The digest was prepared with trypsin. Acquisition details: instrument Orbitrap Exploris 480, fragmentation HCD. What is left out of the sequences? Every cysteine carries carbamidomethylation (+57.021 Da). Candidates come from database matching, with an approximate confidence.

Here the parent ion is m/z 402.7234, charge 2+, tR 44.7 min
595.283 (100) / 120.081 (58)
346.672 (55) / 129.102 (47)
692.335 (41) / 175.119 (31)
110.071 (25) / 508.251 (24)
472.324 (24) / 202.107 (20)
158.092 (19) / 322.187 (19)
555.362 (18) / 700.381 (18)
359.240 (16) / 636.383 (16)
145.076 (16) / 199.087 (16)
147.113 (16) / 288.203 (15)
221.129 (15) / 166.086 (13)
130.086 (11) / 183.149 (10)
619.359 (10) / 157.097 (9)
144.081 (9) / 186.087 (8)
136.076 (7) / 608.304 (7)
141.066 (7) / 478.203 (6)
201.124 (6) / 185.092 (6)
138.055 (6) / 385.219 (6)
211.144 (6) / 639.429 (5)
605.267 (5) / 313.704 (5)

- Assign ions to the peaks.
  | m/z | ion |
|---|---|
| 175.119 | y1 |
| 288.203 | y2 |
| 359.240 | y3 |
| 472.324 | y4 |
| 619.359 | y5 |
| 186.087 | b2 |
| 555.362 | y5-CH4SO |
| 158.092 | a2 |

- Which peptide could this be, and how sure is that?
  NAM(ox)IALR [very high]

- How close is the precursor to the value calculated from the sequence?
  A theoretical m/z of 402.7235 puts the error at -0.1 ppm.

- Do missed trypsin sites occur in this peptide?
  None present.

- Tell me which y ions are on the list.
  y1, y2, y3, y4 and y5.

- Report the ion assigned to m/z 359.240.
  The peak at m/z 359.240 comes from y3, that is, the last 3 residues (ALR), charge 1+.